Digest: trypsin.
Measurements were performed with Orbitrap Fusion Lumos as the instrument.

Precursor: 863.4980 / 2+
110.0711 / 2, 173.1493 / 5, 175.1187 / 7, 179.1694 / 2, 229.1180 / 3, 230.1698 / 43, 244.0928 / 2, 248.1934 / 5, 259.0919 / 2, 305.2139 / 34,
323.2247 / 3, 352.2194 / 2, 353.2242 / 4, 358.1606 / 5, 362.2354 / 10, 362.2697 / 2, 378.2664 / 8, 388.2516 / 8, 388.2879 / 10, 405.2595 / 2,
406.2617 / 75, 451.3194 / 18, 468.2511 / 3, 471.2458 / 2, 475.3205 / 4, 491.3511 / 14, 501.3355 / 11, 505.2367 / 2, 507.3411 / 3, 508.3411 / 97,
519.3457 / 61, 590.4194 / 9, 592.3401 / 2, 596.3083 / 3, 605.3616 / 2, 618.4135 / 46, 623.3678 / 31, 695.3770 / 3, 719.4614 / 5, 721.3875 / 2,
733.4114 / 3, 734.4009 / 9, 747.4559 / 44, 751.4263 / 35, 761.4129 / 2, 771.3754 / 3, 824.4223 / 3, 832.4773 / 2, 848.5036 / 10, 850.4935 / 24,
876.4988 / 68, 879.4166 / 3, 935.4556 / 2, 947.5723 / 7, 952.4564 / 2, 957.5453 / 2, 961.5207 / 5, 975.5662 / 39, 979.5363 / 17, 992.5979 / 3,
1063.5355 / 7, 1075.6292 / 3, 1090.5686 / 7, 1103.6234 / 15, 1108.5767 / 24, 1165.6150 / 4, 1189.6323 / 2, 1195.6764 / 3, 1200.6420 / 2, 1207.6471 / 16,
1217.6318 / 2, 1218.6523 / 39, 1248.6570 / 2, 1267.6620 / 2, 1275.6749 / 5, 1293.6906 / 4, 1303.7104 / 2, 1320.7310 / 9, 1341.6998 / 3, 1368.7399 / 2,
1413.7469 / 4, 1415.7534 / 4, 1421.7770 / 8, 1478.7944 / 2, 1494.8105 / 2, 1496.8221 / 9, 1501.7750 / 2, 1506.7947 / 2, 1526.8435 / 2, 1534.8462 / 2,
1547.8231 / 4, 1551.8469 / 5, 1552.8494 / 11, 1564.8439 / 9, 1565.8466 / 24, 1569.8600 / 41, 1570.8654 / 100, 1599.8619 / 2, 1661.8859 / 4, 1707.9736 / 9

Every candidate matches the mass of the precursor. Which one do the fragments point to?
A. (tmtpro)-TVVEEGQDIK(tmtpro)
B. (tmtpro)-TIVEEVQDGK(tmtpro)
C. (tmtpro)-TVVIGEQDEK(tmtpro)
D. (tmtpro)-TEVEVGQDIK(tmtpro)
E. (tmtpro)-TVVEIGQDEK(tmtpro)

B: (tmtpro)-TIVEEVQDGK(tmtpro). A count of matched b and y ions gives 4 for A, 18 for B, 5 for C, 4 for D and 5 for E.

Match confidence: 99%
Peak identities: y_1 (451.32) | y_2 (508.34) | y_3 (623.37) | y_4 (751.43) | y_5 (850.49) | y_6 (979.54) | y_7 (1108.58) | y_8 (1207.65) | y_9 (1320.73) | b_1 (406.26) | b_2 (519.35) | b_3 (618.41) | b_4 (747.46) | b_5 (876.50) | b_6 (975.57) | b_7 (1103.62) | b_8 (1218.65) | b_9 (1275.67) | y_3-H2O (605.36) | y_4-H2O (733.41) | y_4-NH3 (734.40) | y_5-H2O (832.48) | y_6-H2O (961.52) | y_7-H2O (1090.57) | y_8-H2O (1189.63) | y_9-NH3 (1303.71) | b_2-H2O (501.34) | b_8-H2O (1200.64) | a_1 (378.27) | a_2 (491.35) | a_3 (590.42) | a_4 (719.46) | a_5 (848.50) | a_6 (947.57) | a_7 (1075.63) | internal VE (229.12) | internal QD (244.09) | internal EE (259.09) | internal VEE (358.16) | internal IVEE (471.25) | intact tag (305.21)